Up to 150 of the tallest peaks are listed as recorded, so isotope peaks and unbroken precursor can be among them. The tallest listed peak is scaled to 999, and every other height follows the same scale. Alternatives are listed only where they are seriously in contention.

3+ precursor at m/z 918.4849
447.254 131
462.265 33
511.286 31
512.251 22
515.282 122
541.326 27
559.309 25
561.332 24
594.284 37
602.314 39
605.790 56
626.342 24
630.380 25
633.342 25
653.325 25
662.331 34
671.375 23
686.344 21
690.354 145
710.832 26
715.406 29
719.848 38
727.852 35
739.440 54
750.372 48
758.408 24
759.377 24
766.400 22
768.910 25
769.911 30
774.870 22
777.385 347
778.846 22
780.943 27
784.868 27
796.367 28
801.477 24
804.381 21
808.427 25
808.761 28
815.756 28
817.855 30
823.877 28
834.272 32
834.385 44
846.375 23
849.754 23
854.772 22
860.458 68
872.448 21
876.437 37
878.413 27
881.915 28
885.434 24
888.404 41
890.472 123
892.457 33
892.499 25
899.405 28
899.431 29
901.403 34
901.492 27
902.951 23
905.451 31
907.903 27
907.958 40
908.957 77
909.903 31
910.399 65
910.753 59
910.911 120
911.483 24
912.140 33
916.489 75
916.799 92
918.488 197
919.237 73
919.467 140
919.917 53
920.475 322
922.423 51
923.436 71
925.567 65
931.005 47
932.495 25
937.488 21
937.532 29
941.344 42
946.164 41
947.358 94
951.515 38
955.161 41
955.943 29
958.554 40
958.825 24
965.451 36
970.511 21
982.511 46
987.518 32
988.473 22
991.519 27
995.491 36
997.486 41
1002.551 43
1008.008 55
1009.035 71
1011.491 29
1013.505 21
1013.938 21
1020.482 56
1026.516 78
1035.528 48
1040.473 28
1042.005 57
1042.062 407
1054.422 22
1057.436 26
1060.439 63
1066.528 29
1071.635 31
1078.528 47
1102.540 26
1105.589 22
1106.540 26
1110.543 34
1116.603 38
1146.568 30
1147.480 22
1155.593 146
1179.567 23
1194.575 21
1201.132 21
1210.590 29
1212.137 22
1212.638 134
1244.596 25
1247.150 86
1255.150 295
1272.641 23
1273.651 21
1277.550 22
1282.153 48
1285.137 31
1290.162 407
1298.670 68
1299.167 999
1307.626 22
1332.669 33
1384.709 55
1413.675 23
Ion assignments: 462.265 (y4), 511.286 (b6-H2O), 561.332 (y5), 626.342 (b7), 739.440 (b8), 908.957 (y18++), 918.488 (precursor+++), 937.532 (b10), 1008.008 (y20++), 1116.603 (y10)
Call: VTGIASPLPTPGGGDFGIGQEQIVSISR
Reliability: possible
Observed mass: 2752.433 Da

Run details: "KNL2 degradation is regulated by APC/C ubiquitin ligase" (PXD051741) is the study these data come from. In terms of species, the sample is from Arabidopsis thaliana. Conditions of this sample: extract: IgG bead affinity purification, in-gel tryptic digest. The protease here was trypsin. What were the spectra measured on? maXis.